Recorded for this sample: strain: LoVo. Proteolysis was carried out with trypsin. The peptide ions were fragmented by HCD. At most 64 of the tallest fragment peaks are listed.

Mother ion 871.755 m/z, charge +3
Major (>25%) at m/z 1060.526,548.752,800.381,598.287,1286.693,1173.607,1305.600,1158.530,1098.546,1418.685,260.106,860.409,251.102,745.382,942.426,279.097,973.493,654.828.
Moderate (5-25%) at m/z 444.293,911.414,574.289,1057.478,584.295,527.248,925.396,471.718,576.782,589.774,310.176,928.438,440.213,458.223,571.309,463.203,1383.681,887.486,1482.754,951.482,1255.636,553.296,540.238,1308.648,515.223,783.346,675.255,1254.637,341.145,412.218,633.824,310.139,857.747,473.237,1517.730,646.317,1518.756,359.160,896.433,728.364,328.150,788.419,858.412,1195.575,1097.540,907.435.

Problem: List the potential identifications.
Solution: DYVHC[Carbamidomethyl]LHK[Carbamyl]VLFTEQPETYYK 99%

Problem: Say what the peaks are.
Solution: b8(2+) 548.752; y6 800.381; b9(2+) 598.287; y10 1305.600; y9 1158.530; y11 1418.685; a2 251.102; b2 279.097; b10(2+) 654.828; y7-NH3 911.414; y4 574.289; y8 1057.478; b7 925.396; b9-NH3(2+) 589.774; y2 310.176; y7 928.438; b7(2+) 463.203; b8-NH3(2+) 540.238; b10 1308.648; b4 515.223; b5 675.255; internal PET-H2O 310.139; y3 473.237; b10-NH3(2+) 646.317; b11(2+) 728.364; internal PET 328.150; b9 1195.575; b14(2+) 907.435

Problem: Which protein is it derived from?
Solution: Integrator complex subunit 1 (INTS1, Q8N201), residues 607 to 626.

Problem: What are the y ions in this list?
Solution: y2, y3, y4, y6, y7, y8, y9, y10 and y11.